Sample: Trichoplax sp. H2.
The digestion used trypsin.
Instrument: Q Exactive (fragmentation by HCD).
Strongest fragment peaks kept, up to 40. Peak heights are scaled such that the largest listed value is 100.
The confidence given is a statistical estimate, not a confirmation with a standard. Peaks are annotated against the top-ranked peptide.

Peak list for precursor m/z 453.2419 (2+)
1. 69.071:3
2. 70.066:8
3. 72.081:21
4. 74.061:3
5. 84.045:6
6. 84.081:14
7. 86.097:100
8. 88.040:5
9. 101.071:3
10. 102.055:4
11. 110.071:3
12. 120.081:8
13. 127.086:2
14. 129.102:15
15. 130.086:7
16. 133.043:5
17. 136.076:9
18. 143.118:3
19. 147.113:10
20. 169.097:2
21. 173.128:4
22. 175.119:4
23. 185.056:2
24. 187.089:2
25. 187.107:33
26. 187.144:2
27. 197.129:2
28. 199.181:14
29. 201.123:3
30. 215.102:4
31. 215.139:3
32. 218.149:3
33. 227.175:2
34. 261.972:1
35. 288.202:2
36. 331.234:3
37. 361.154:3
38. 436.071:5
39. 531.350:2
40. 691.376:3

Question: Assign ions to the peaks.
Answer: 147.113 y(1) +K; 218.149 y(2) +A; 331.234 y(3) +L; 531.350 y(5) +TV; 691.376 y(6) +C[Carbamidomethyl]; 215.102 b(2) +DV; 129.102 y(1)-H2O; 130.086 y(1)-NH3; 201.123 y(2)-NH3; 88.040 a(1); 187.107 a(2); 361.154 internal VC[Carbamidomethyl]T; 72.081 immonium V; 74.061 immonium T; 84.081 immonium K-NH3; 86.097 immonium L/I; 133.043 immonium C(cam)

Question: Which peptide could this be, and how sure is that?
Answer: DVC[Carbamidomethyl]TVLAK
Estimated confidence: 0.99

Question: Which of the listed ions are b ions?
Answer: b2.